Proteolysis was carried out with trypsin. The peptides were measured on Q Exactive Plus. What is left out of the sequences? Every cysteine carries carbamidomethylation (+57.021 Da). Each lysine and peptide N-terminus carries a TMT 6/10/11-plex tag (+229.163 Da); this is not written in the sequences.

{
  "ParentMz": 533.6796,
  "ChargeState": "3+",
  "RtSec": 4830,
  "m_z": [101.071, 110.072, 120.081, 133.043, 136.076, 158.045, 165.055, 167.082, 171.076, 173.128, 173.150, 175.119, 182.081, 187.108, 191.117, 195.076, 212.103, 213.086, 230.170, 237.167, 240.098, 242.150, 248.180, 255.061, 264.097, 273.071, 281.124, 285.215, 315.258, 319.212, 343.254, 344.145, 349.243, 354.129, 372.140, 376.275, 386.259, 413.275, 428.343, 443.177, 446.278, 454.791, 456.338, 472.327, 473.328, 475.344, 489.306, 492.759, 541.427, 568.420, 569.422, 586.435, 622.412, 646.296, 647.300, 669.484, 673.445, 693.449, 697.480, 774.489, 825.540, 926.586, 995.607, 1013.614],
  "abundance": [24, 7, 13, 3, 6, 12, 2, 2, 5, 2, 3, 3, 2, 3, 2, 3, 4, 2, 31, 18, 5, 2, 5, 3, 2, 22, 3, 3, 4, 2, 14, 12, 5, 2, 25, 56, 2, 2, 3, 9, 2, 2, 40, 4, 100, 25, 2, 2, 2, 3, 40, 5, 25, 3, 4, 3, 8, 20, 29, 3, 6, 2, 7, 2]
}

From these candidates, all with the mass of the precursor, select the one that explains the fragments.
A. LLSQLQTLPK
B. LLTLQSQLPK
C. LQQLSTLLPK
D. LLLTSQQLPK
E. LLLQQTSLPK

It is E, LLLQQTSLPK.

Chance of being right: 99%
Assigned peaks:
m/z 376.275: y1
m/z 473.328: y2
m/z 237.167: y2++
m/z 673.445: y4
m/z 774.489: y5
m/z 343.254: b1
m/z 456.338: b2
m/z 569.422: b3
m/z 697.480: b4
m/z 825.540: b5
m/z 926.586: b6
m/z 1013.614: b7
m/z 995.607: b7-H2O
m/z 315.258: a1
m/z 428.343: a2
m/z 541.427: a3
m/z 669.484: a4
m/z 242.150: internal LQ
m/z 101.071: Q immonium
m/z 230.170: intact tag